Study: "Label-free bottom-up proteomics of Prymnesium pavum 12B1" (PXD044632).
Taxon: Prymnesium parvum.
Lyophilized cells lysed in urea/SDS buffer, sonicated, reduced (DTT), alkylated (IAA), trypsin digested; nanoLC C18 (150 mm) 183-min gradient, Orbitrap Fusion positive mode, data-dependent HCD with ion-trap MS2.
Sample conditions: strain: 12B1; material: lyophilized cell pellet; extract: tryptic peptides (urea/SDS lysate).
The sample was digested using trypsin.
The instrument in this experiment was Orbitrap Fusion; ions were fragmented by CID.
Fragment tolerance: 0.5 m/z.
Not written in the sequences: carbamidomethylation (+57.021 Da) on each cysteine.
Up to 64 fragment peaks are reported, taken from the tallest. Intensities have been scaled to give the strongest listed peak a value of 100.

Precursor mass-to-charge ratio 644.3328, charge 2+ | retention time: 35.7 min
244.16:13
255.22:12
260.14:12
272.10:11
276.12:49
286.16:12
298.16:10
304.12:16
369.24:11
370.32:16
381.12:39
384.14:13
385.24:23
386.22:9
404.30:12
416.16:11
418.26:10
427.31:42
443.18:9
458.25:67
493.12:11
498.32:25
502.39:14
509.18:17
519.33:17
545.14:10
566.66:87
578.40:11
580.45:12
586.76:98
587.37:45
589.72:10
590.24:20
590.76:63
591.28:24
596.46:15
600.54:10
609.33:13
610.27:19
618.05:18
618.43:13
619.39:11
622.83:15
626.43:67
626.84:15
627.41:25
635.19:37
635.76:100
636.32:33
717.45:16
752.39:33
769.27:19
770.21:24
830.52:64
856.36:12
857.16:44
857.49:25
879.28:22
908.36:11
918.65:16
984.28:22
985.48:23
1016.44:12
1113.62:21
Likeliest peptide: DRADLVVTNER
Assignment confidence: high, 99%
PTMs: none
Molecular formula: C52H90N18O20
Monoisotopic mass: 1286.6579 Da
Precursor error: -5.3 ppm
Bonds covered: 9 of 10
Protein match: AAA+ ATPase domain-containing protein (AB1Y20_001654, A0AB34KE80)
Neutral mass: 1286.651 Da
Annotation: p-H2O 2+ (635.76), y10 2+ (586.76), b4 (458.25), y7 (830.52), b10 (1113.62), b7 (769.27), y4 (519.33), y2 (304.12), y6 (717.45), a2 (244.16), y5 (618.43), y9 (1016.44), y2-H2O or b5 2+ (286.16), b2-NH3 (255.22), b2 (272.10), y3 (418.26)